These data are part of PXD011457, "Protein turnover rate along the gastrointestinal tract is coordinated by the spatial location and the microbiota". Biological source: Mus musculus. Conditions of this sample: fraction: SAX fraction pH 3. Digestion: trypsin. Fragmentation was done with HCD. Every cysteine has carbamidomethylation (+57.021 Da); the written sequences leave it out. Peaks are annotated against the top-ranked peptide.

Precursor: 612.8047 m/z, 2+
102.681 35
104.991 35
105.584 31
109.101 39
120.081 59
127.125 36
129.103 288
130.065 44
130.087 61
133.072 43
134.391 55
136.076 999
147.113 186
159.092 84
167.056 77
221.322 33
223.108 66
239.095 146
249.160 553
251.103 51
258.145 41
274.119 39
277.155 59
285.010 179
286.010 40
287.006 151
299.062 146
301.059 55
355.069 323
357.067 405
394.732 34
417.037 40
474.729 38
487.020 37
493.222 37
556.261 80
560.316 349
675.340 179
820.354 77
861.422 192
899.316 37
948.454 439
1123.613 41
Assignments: y1+ +K 147.113 | y4+ +QRE 560.316 | y5+ +D 675.340 | y6+ +W 861.422 | y7+ +S 948.454 | y7++ 474.729 | y8++ +Y 556.261 | b2+ +LY 277.155 | y1-H2O+ 129.103 | y1-NH3+ 130.087 | y2-H2O+ 258.145 | a2+ 249.160 | internal YS-CO 223.108 | internal YS 251.103 | internal SW 274.119 | Imm-Y 136.076 | Imm-W 159.092
Peptide call: LYSWDQREK, probability 0.99
PTMs: none; Formula: C55H81N15O17; Mass error: +1.1 ppm